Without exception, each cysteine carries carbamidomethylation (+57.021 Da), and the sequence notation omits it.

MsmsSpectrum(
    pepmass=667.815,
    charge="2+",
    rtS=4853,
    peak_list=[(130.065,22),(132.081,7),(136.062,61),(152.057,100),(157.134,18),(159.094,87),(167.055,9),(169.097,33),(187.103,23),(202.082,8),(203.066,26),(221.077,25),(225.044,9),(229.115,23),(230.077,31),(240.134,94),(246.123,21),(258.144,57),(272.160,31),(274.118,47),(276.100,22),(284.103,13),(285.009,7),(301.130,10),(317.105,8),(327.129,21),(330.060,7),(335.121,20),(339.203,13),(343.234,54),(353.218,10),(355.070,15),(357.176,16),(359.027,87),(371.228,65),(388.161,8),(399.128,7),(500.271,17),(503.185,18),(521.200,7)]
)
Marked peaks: 221.077 y_2 +DS | 335.121 y_3 +N | 521.200 y_4 +W | 258.144 b_3 +VSA | 371.228 b_4 +I | 203.066 y_2-H2O | 317.105 y_3-H2O | 503.185 y_4-H2O | 169.097 b_2-H2O | 240.134 b_3-H2O | 353.218 b_4-H2O | 343.234 a_4 | 272.160 internal SAI | 357.176 internal VEQ | 388.161 internal SWN | 159.094 imm. W
Proposed peptide: VSAIVEQSWNDS
Match confidence: probable, 90%
Chemical formula: C57H87N15O22; Explained intensity: 48%

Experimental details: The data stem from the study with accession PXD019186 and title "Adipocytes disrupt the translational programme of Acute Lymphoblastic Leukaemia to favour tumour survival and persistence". The material is from Homo sapiens. Sample conditions: strain: Nalm-6; material: leukaemia cells isolated from co-culture; health: acute lymphoblastic leukaemia; medium: RPMI 1640 with 10% FBS; extract: phosphopeptides (TiO2 enrichment). Cleaved with trypsin. Acquisition instrument: Q Exactive.